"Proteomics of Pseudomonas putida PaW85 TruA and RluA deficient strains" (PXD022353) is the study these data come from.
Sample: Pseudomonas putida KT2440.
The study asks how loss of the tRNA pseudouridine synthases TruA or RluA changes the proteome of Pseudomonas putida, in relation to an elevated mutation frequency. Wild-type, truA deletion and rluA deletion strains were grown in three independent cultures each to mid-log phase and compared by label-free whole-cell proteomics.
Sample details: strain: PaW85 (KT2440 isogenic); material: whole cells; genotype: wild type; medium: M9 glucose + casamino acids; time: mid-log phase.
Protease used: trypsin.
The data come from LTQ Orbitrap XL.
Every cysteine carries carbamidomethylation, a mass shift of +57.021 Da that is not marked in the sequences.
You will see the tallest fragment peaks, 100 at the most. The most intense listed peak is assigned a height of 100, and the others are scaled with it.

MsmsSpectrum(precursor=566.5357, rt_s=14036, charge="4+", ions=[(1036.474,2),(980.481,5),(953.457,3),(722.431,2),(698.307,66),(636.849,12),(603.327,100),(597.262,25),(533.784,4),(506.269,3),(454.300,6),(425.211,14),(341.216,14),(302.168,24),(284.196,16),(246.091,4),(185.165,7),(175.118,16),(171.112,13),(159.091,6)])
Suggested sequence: GLLVTELMGHGLNMVTGDYSR
How sure: 90%
Competing matches: none close
Modifications: none
Formula: C97H159N27O31S2
Protein: Regulatory protease (pmbA, Q88PA8)
Observed mass: 2262.114 Da
Order not shown by the fragments: G1-L2, V4-V15, G17-D18, Y19-S20
Fragment annotation:
y6 698.307
y5 597.262
b3 284.196
y1 175.118
y3 425.211
b2 171.112
int(NM) 246.091